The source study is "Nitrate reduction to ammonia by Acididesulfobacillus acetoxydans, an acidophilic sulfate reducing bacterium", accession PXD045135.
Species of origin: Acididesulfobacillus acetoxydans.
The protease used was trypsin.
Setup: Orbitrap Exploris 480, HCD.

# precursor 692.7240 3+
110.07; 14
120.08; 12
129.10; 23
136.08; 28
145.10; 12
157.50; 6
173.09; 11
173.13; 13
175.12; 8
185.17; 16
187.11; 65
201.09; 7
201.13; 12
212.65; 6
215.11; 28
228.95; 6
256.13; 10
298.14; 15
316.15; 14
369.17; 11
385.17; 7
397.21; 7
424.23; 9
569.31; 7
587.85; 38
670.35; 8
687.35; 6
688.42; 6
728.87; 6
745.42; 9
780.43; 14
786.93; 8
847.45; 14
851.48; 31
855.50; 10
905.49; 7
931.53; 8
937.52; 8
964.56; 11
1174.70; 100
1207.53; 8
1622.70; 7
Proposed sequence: DVTATVDSIPLIASSIMSKK (prob. 90%)
Modifications: none | Matched intensity: 62% | Cleavages seen: 7 of 19 | From protein: Pyrimidine-nucleoside phosphorylase (DEACI_1291, A0A8S0W2D9) | Measured neutral mass: 2075.150 Da | Residues whose order the peaks leave open: D1-V2, A4-V6, D7-I9, P10-L11, S14-K20
Ion assignments: 129.10: y1-18, 145.10: int TA-28, 173.09: int TA, 173.13: int VT-28, 187.11: a2, 201.13: int VT, 215.11: b2, 298.14: b3-18, 316.15: b3, 587.85: y11(2+), 745.42: y14(2+), 780.43: y7, 851.48: y8, 931.53: y18(2+), 964.56: y9, 1174.70: y11